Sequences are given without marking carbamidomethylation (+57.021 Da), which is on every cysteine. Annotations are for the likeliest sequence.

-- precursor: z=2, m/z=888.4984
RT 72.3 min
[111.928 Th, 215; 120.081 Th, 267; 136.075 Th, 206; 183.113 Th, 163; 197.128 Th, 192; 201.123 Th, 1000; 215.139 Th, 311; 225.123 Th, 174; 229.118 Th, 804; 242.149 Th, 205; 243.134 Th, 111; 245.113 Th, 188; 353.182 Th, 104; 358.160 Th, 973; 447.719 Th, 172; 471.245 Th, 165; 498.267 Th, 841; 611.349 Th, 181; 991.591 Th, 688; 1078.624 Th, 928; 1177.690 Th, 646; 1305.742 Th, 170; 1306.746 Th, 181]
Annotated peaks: {"y2": 245.113, "y4": 498.267, "y5": 611.349, "y9": 991.591, "y10": 1078.624, "y11": 1177.690, "y12": 1305.742, "b2": 229.118, "b3": 358.160, "b4": 471.245, "a2": 201.123, "LE-28 internal": 215.139, "LE-18 internal": 225.123, "LQ internal": 242.149, "LE internal": 243.134, "y12+i": 1306.746}
Peptide: DLELQVSPAVLIPRPE (prob. 0.99)
Modified residues: none
Chemical formula: C80H134N20O25
Calculated monoisotopic mass: 1774.9829 Da
Cleavages seen: 9 of 15
Residues whose order the peaks leave open: D1-L2, P8-L11, P13-R14, P15-E16

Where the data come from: Origin (species): Synechococcus elongatus PCC 7942 = FACHB-805. Recorded for this sample: strain: PCC 7942; material: isolated thylakoid membranes; genotype: wild type; medium: BG11; treatment: growth light (40 µmol photons m-2 s-1); time: 14 days. Protease for the digest: trypsin. Tandem mass spectra were obtained on Q Exactive.